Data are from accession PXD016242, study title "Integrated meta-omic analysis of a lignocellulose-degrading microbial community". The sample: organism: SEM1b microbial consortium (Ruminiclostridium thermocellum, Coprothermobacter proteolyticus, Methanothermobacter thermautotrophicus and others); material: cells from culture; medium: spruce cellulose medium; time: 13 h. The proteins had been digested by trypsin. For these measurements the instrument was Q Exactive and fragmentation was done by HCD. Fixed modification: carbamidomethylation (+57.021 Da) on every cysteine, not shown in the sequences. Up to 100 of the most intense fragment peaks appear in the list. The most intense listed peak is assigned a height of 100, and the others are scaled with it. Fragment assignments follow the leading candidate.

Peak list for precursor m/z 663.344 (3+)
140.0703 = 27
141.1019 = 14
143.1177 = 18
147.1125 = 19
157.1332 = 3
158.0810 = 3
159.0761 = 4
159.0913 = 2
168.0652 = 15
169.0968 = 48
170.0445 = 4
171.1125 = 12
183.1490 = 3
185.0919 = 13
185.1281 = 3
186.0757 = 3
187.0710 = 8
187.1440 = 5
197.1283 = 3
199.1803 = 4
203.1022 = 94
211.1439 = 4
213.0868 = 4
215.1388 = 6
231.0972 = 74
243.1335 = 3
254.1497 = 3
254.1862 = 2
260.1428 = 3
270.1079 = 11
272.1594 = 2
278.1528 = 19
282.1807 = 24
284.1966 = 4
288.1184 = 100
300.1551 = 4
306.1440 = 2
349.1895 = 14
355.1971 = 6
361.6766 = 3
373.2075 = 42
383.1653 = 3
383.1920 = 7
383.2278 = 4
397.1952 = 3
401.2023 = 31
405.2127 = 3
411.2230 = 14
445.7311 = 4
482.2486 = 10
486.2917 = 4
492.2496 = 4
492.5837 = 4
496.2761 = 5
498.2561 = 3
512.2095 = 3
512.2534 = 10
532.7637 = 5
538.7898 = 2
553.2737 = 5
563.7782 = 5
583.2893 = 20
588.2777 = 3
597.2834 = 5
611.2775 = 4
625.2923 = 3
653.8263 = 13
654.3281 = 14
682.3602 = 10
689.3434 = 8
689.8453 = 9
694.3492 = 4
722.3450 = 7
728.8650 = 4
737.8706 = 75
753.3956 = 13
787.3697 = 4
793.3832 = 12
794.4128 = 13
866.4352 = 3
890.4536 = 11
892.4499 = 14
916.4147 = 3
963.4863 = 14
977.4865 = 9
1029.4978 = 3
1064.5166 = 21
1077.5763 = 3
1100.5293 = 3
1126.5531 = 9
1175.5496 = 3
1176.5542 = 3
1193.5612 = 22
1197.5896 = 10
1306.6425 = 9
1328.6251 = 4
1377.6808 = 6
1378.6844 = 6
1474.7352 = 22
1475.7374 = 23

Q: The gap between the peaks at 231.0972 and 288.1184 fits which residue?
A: It works out to 57.0212, which fits glycine (G) (residue mass 57.0215).

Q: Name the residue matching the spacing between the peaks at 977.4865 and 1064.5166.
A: Difference 87.0301, in line with serine (S) (residue mass 87.0320).

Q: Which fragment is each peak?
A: 147.1125 y1 +K, 278.1528 y2 +M, 349.1895 y3 +A, 512.2534 y4 +Y, 583.2893 y5 +A, 682.3602 y6 +V, 753.3956 y7 +A, 890.4536 y8 +H, 445.7311 y8++, 977.4865 y9 +S, 1064.5166 y10 +S, 532.7637 y10++, 1193.5612 y11 +E, 597.2834 y11++, 1377.6808 y13 +AI, 689.3434 y13++, 1474.7352 y14 +P, 737.8706 y14++, 794.4128 y15++ +I, 231.0972 b2 +TE, 288.1184 b3 +G, 401.2023 b4 +I, 260.1428 y2-H2O, 1175.5496 y11-H2O, 588.2777 y11-H2O++, 728.8650 y14-H2O++, 213.0868 b2-H2O, 270.1079 b3-H2O, 383.1920 b4-H2O, 496.2761 b5-H2O, 203.1022 a2, 373.2075 a4, 141.1019 internal PA-CO, 143.1177 internal GI-CO, 157.1332 internal AI-CO, 159.0761 internal EG-CO, 169.0968 internal PA, 171.1125 internal GI, 183.1490 internal IP-CO, 185.1281 internal AI, 187.0710 internal EG, 211.1439 internal IP, 215.1388 internal IE-CO, 243.1335 internal IE, 282.1807 internal IPA, 284.1966 internal GII, 300.1551 internal EGI, 306.1440 internal AYA, 383.1653 internal SSHA, 405.2127 internal AVAY, 411.2230 internal PAIE, 498.2561 internal PAIES, 689.8453 y13++ isotope, 1176.5542 y11-H2O isotope, 1378.6844 y13 isotope, 1475.7374 y14 isotope

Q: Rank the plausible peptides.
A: TEGIIPAIESSHAVAYAMK
Probability correct: 0.99
Could also be: none in contention

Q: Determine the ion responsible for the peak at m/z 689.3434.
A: The signal at m/z 689.3434 corresponds to y13++, namely the last 13 residues (AIESSHAVAYAMK), charge 2+.